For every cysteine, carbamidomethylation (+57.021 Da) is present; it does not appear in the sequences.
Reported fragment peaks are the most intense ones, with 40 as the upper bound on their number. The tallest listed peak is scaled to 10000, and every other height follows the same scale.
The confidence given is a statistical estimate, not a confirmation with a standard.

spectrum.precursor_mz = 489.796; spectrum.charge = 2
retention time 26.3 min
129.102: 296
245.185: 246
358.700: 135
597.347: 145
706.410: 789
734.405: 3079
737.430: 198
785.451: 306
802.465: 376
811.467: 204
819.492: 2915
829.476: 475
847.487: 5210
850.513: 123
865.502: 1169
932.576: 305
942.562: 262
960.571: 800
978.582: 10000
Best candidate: GPRKGTHLL
Conf.: 90%
Chemical formula: C43H75N15O11
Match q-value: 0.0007
Assigned peaks:
mz,ion
245.185,y2+
597.347,b6+
734.405,b7+
847.487,b8+
358.700,b7-H2O++
829.476,b8-H2O+
706.410,a7+
819.492,a8+
978.582,parent+

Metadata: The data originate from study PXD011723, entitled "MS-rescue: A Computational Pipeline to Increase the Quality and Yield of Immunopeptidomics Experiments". Taxon: Homo sapiens. A protease was not used on the sample before the peptides were measured. Instrument | Orbitrap Fusion Lumos.